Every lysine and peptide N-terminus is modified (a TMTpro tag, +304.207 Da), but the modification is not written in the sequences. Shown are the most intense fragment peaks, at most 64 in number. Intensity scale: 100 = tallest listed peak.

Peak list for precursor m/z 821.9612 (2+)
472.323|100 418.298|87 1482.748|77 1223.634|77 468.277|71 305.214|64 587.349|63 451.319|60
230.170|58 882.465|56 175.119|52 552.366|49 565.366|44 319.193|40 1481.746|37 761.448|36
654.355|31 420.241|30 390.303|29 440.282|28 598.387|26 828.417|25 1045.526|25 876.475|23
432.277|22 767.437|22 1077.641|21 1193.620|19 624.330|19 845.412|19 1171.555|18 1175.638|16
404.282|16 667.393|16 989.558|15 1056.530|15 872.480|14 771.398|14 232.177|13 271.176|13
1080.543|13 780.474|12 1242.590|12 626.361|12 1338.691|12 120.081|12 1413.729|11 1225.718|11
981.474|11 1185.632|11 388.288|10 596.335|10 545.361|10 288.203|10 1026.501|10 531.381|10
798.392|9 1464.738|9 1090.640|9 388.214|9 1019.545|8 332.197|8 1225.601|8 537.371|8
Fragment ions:
  451.319 y1+
  598.387 y2+
  761.448 y3+
  876.475 y4+
  989.558 y5+
  1175.638 y6+
  468.277 b1+
  654.355 b2+
  767.437 b3+
  882.465 b4+
  1045.526 b5+
  440.282 a1+
  626.361 a2+
  120.081 Imm-F
  305.214 tag ion
Suggested sequence: YWLDYFK
Reliability: 99%
Modifications: only the fixed ones
Elemental formula: C70[13C]14H117N11[15N]4O18
Backbone bonds with an ion: 6 of 6
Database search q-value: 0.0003
Protein match: Neutral cholesterol ester hydrolase 1 (Nceh1, Q8BLF1)
Order taken from the database: none

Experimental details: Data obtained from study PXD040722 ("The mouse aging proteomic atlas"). The sample material stems from Mus musculus. Sample conditions: strain: C57BL/6J; genotype: wild type; mixed in run: ages 6, 15, 24 and 30 months. Enzyme: trypsin. Measurements were performed with Orbitrap Fusion Lumos as the instrument.